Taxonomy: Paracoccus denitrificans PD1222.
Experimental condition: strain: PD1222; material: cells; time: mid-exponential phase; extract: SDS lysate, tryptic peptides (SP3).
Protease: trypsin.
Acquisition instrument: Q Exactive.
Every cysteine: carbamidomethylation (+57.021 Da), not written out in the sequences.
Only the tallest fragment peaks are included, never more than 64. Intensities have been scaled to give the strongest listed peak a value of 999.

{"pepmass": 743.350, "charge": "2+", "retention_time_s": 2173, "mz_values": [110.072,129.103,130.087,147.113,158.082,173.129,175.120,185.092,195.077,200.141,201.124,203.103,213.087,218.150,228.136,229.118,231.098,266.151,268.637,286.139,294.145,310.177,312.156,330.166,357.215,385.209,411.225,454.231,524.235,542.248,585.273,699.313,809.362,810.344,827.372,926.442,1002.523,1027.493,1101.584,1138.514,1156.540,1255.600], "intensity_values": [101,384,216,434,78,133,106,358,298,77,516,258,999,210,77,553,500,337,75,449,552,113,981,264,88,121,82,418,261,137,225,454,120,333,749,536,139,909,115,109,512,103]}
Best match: ETVETVQNMGSYK
How sure: 99%
Matched intensity: 75%
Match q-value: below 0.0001
Protein: Iron-regulated ABC transporter membrane component SufB (Pden_3964, A1B936)
Location: 18-30
Organism: Paracoccus denitrificans
Fragment annotation: 147.113 y1 | 310.177 y2 | 454.231 y4 | 585.273 y5 | 699.313 y6 | 827.372 y7 | 926.442 y8 | 1027.493 y9 | 1156.540 y10 | 1255.600 y11 | 231.098 b2 | 330.166 b3 | 129.103 y1-H2O | 130.087 y1-NH3 | 809.362 y7-H2O | 810.344 y7-NH3 | 1138.514 y10-H2O | 213.087 b2-H2O | 312.156 b3-H2O | 542.248 b5-H2O | 203.103 a2 | 173.129 int. TV-CO | 200.141 int. VQ-CO | 201.124 int. TV | 228.136 int. VQ | 229.118 int. VE